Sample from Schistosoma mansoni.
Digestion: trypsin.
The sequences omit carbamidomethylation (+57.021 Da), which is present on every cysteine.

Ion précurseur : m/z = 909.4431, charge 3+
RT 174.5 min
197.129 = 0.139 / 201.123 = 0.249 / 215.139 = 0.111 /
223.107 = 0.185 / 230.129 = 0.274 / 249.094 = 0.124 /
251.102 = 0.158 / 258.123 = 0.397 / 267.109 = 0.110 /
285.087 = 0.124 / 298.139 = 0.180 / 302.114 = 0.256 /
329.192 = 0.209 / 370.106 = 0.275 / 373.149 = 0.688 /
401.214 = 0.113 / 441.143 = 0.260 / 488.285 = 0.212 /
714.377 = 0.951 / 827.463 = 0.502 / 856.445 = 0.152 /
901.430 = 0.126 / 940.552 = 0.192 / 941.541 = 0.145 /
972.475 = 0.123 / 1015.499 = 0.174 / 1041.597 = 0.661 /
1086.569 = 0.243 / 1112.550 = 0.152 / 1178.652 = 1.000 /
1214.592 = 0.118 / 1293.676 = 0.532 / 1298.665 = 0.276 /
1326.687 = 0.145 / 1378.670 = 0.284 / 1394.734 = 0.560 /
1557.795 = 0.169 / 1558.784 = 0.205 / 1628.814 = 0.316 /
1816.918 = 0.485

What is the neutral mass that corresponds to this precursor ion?
2725.307 Da, where the mass equals 3 times (m/z − 1.00728).

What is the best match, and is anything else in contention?
AWDISYNTFAYTN[Deamidated]HTILPEALER
Conf.: 98%
Competing matches: none

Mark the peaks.
y10: 1178.652
y6: 714.377
b3: 373.149
y9: 1041.597
y12: 1394.734
y11: 1293.676
y7: 827.463
b2: 258.123
y14: 1628.814
a2: 230.129
WD internal: 302.114
IS internal: 201.123
y4: 488.285
y8: 940.552
SY-CO internal: 223.107
PEA internal: 298.139
y13: 1557.795
SY internal: 251.102
y19-NH3++: 1112.550
TI-H2O internal: 197.129
TI internal: 215.139

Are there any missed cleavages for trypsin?
No, none.

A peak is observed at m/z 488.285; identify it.
The peak at m/z 488.285 comes from y4, that is, the last 4 residues (ALER), charge 1+.

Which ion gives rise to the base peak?
m/z 1178.652 is identified as y10, representing the last 10 residues (HTILPEALER), charge 1+.